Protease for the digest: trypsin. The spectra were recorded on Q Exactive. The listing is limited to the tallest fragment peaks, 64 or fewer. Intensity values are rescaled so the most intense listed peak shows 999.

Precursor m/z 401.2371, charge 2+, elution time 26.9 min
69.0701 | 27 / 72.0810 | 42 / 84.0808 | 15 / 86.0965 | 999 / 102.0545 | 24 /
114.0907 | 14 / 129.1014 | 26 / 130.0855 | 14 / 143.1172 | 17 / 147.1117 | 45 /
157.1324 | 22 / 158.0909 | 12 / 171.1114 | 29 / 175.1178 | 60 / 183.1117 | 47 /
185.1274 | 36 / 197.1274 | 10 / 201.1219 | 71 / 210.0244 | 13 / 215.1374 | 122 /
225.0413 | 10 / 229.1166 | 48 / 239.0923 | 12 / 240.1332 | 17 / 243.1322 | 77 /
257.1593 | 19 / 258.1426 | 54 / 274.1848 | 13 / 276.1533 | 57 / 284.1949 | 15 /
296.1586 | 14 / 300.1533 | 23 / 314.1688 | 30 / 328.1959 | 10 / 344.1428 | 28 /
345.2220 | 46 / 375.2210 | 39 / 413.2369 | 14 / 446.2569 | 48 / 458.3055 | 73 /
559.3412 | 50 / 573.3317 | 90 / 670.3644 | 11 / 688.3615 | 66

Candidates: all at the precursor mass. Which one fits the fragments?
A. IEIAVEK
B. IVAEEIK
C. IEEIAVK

Option: A; peptide: IEIAVEK.

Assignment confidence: confident
Fragment assignments: 86.0965 [imm(L/I)]; 215.1374 [a2]; 243.1322 [b2]; 276.1533 [y2]; 258.1426 [y2-H2O]; 559.3412 [y5]; 446.2569 [y4]; 147.1117 [y1]; 72.0810 [imm(V)]; 375.2210 [y3]; 185.1274 [IA internal]; 314.1688 [EIA internal]; 171.1114 [AV internal]; 129.1014 [y1-H2O]; 102.0545 [imm(E)]; 300.1533 [AVE internal]; 157.1324 [IA-CO internal]; 143.1172 [AV-CO internal]; 284.1949 [IAV internal]; 84.0808 [imm(K-NH3)]; 413.2369 [EIAV internal]; 296.1586 [EIA-H2O internal]; 130.0855 [y1-NH3]
Probably mixed in: LDDLAVR, charge 2, m/z 401.23; its peaks: 175.1178 [y1]; 229.1166 [b2]; 274.1848 [y2]; 344.1428 [b3]; 345.2220 [y3]; 458.3055 [y4]; 573.3317 [y5]; 688.3615 [y6]